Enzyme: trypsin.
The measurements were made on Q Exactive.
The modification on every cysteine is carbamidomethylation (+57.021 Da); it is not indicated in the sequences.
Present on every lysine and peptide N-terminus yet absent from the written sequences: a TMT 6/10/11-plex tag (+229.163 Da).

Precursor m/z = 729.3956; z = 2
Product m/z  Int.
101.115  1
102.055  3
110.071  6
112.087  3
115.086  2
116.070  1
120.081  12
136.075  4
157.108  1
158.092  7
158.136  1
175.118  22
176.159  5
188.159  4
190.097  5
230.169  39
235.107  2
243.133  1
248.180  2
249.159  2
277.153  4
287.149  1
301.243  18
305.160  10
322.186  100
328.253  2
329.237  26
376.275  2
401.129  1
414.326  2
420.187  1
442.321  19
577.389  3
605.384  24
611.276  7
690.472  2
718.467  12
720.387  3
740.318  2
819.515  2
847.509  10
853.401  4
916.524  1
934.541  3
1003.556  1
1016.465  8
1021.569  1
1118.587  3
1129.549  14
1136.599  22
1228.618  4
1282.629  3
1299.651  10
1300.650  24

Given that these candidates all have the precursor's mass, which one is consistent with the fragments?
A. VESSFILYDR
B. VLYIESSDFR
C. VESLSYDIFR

Answer: B

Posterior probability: 99%
What each peak is:
  175.118 y1
  322.186 y2
  611.276 y5
  740.318 y6
  853.401 y7
  1016.465 y8
  1129.549 y9
  329.237 b1
  442.321 b2
  605.384 b3
  718.467 b4
  847.509 b5
  934.541 b6
  1021.569 b7
  1136.599 b8
  157.108 y1-H2O
  158.092 y1-NH3
  305.160 y2-NH3
  420.187 y3-NH3
  916.524 b6-H2O
  1003.556 b7-H2O
  1118.587 b8-H2O
  301.243 a1
  414.326 a2
  577.389 a3
  690.472 a4
  819.515 a5
  720.387 precursor-H2O++
  243.133 IE internal
  249.159 LY-CO internal
  277.153 LY internal
  102.055 immonium E
  112.087 immonium R-NH3
  120.081 immonium F
  136.075 immonium Y
  230.169 cleaved tag